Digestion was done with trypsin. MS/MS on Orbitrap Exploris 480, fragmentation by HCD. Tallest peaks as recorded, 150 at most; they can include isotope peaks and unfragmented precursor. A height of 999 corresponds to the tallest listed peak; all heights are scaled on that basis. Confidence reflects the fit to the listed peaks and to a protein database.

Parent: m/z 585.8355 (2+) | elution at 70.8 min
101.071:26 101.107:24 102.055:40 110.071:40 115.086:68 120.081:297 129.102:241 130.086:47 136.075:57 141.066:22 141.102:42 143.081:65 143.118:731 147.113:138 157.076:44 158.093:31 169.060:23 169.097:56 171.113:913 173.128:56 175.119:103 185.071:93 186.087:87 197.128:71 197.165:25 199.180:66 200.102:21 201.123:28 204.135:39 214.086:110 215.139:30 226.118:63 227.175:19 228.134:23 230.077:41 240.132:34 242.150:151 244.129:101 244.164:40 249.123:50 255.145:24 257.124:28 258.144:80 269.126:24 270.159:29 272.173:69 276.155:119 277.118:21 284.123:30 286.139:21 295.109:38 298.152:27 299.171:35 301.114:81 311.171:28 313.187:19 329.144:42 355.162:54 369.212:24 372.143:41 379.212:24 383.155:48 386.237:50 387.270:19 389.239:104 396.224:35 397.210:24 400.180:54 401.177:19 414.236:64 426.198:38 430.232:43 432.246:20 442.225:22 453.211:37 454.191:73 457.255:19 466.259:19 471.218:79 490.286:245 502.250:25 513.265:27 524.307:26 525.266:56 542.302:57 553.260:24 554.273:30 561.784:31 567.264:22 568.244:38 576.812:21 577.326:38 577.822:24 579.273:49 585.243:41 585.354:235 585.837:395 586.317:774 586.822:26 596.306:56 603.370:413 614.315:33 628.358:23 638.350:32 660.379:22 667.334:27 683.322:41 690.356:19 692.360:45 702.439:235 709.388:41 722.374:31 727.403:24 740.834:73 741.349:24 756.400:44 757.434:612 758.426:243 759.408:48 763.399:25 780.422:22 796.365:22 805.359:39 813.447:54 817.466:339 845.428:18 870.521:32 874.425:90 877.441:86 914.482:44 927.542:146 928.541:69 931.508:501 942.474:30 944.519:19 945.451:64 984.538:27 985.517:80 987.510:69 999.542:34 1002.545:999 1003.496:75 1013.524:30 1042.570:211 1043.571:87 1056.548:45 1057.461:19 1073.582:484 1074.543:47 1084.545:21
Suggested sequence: KDGLPQIMIR
Assignment confidence: 90%
Mods: none; Chemical formula: C51H91N15O14S; Monoisotopic mass: 1169.6591 Da; Precursor error: -2.2 ppm; Explained intensity: 16%; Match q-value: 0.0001; Residues the ladder does not order: Q6-I9
Annotated peaks: y1 175.119 | y5 660.379 | y6 757.434 | y7 870.521 | y8 927.542 | y9 1042.570 | b2 244.129 | b4 414.236 | y1-NH3 158.093 | b2-H2O 226.118 | b3-NH3 284.123 | b4-H2O 396.224 | b4-NH3 397.210 | b6-H2O++ 311.171 | a1 101.107 | a4 386.237 | p-NH3++ 577.326 | p++ 585.837 | immonium Q 101.071 | y8 iso1 928.541 | y9 iso1 1043.571
Probable co-eluting peptide: VAANDVLTIEK (2+, m/z 586.83): y1 147.113 | b2 171.113 | b3 242.150 | y2 276.155 | y3 389.239 | b5 471.218 | y4 490.286 | y5 603.370 | y6 702.439 | y7 817.466 | y8 931.508 | y9 1002.545 | y10 1073.582